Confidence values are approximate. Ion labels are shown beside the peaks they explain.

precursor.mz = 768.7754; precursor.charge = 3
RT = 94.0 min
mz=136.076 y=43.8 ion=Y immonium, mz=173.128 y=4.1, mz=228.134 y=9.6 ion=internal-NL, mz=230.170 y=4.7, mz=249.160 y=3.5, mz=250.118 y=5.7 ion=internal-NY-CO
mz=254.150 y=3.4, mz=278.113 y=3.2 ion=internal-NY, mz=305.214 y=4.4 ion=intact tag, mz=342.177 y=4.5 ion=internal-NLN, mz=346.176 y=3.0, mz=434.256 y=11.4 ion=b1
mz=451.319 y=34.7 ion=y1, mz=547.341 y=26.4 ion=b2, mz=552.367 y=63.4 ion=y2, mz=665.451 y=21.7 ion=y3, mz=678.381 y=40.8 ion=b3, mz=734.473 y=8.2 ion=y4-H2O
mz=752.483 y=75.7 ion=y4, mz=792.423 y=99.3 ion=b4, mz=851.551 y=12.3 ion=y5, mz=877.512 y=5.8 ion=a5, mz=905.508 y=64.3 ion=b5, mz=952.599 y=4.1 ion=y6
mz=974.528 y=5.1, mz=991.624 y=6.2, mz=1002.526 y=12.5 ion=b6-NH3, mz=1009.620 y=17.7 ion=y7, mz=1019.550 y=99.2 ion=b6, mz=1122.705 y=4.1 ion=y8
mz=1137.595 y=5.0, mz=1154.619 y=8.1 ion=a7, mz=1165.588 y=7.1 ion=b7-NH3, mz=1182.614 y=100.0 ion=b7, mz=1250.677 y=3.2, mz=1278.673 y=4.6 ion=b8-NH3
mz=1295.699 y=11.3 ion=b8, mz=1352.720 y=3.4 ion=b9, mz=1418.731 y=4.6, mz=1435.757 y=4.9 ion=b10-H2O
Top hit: [+304.2071]-ELMNLNYLGTVSLTK[+304.2071] - secure, 99%
Elemental formula: C91[13C]14H176N20[15N]4O30S
Share of listed intensity explained: 95%
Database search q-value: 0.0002
Measured neutral mass: 2303.304 Da
Residues whose order the peaks leave open: none

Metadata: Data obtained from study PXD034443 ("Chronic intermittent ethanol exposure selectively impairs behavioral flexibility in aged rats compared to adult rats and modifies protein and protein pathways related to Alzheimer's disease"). The specimen is from Rattus norvegicus. Sample details: material: hippocampus; time: young adult (8 weeks old at start); tmt mix: ethanol gavage and water gavage rats; fraction: 17. Enzymatic digestion was performed using trypsin. Spectra were acquired on Q Exactive HF.